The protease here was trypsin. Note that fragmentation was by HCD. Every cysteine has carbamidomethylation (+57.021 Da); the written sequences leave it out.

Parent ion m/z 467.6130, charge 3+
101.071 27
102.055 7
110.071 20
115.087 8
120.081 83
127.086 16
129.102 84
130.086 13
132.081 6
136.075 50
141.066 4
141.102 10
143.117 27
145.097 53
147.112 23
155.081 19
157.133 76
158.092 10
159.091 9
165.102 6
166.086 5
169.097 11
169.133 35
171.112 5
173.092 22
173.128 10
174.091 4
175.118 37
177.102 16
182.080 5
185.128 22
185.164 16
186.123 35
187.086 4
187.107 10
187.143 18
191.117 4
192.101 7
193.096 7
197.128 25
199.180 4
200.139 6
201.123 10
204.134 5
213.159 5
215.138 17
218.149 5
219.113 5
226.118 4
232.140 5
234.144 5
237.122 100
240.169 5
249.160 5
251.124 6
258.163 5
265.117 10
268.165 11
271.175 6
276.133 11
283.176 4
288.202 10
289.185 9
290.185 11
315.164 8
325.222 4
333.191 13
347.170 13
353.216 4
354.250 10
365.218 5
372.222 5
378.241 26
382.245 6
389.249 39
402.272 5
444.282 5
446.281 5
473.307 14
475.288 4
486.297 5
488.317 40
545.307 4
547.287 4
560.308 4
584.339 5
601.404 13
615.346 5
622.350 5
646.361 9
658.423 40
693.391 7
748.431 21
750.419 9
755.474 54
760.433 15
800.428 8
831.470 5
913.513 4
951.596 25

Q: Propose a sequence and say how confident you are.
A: TYGKPVPGLVTLR
P(correct): 99%

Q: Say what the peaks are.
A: immonium Y 136.075, y1-NH3 158.092, y1 175.118, y3-H2O^2 186.123, a2 237.122, b2 265.117, internal-PGL 268.165, y2-NH3 271.175, internal-GKP 283.176, y2 288.202, b6-NH3^2 315.164, internal-KPV 325.222, y3-NH3 372.222, y7^2 378.241, internal-GKPV 382.245, y3 389.249, y4 488.317, b5 547.287, y5 601.404, y6 658.423, y7 755.474, b8 800.428, b9 913.513, y9 951.596

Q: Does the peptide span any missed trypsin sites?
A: There are none.

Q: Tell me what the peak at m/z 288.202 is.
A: The peak at m/z 288.202 belongs to y2, i.e. the last 2 residues (LR), charge 1+.

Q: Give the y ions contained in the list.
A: y1, y2, y3, y4, y5, y6, y7 and y9.

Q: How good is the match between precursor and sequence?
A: Theoretical m/z 467.6135; mass error -1.1 ppm.